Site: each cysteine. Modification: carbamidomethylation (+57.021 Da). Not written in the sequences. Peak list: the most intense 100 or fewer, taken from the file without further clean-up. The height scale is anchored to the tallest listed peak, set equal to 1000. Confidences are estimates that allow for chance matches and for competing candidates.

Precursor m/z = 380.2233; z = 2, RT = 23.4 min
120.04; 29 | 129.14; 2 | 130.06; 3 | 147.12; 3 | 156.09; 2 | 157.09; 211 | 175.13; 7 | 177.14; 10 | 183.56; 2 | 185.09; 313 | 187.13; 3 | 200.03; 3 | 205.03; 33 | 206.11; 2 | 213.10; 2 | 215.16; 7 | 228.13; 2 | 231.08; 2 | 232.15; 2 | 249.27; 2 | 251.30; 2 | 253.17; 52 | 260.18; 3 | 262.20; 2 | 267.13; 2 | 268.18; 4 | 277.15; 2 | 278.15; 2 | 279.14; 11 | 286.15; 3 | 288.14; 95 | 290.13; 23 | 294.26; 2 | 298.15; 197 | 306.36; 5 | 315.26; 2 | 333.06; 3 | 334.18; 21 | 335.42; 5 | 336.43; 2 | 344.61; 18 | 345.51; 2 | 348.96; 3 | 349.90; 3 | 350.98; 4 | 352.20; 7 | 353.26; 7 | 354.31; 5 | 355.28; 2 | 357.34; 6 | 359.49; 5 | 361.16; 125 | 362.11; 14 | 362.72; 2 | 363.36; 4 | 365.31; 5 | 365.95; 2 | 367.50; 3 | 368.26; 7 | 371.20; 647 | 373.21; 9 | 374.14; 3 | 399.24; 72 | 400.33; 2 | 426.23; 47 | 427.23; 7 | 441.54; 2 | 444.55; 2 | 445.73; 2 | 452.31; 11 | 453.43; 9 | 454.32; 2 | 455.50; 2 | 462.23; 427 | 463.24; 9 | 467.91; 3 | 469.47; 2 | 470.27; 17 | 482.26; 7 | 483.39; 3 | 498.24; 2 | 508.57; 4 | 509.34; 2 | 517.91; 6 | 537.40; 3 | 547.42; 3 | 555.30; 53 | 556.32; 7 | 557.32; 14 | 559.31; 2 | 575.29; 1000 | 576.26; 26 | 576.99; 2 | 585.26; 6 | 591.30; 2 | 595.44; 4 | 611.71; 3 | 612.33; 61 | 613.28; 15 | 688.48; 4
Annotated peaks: y2 = 290.13; y3 = 361.16; y4 = 462.23; y5 = 575.29; y5^2+ = 288.14; b2 = 185.09; b3 = 298.15; b4 = 399.24; a2 or y1-H2O = 157.09; precursor-H2O^2+ = 371.20; y3 M+1 = 362.11; b4 M+1 = 400.33; y4 M+1 = 463.24; y5 M+1 = 576.26
Match: ALLTADR
Probability correct: 0.99
Formula: C32H58N10O11 | Calculated monoisotopic mass: 758.4287 Da | Matched intensity: 83% | Bonds covered: 4 of 6 | Taxon: Mycobacterium tuberculosis | Measured neutral mass: 758.432 Da

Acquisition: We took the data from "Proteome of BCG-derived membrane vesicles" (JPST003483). The sample was obtained from Mycobacterium tuberculosis variant bovis BCG. The sample: strain: BCG; material: membrane vesicles; extract: SDS-PAGE in-gel tryptic digest. Digested with trypsin. Instrument for these spectra: LTQ Orbitrap Velos Pro. The fragment scans are low resolution (about ±0.5 m/z).